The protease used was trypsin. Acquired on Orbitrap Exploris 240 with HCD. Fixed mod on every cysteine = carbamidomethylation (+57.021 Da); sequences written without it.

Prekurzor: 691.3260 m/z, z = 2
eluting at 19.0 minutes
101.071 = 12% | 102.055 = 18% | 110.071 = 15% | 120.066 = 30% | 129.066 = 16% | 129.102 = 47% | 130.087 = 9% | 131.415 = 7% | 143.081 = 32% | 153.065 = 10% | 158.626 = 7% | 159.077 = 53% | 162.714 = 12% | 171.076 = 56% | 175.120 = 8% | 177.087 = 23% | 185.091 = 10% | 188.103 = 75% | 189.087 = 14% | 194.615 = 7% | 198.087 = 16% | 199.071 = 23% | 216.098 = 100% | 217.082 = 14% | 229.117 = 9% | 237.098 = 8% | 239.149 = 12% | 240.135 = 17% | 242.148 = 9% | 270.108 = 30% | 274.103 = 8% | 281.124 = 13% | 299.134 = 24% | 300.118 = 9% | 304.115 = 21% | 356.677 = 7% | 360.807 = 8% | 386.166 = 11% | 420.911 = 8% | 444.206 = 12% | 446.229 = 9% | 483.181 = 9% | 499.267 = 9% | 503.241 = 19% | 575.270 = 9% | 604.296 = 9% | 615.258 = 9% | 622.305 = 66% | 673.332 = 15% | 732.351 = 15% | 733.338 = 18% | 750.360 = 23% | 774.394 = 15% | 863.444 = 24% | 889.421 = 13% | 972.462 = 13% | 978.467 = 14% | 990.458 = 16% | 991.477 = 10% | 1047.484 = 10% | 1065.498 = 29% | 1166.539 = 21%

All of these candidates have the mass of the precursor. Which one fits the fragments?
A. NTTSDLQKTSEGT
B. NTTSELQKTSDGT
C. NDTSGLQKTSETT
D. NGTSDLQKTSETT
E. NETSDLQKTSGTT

A

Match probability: 99%
Identified fragments:
immonium Q	101.071
y1-18	102.055
y1	120.066
y2-18	159.077
internal-TS-18	171.076
y2	177.087
a2	188.103
internal-TS	189.087
b2-18	198.087
b2-17	199.071
b2	216.098
internal-SE	217.082
internal-DL	229.117
internal-LQ	242.148
internal-SEG	274.103
b3-18	299.134
b3-17	300.118
internal-TSD	304.115
b4-18	386.166
internal-SDLQ	444.206
y11-17^2	575.270
y6-18	604.296
b6-17	615.258
y6	622.305
y7-18	732.351
y7-17	733.338
y7	750.360
y8	863.444
b9-17	972.462
y9	978.467
y10-18	1047.484
y10	1065.498
y11	1166.539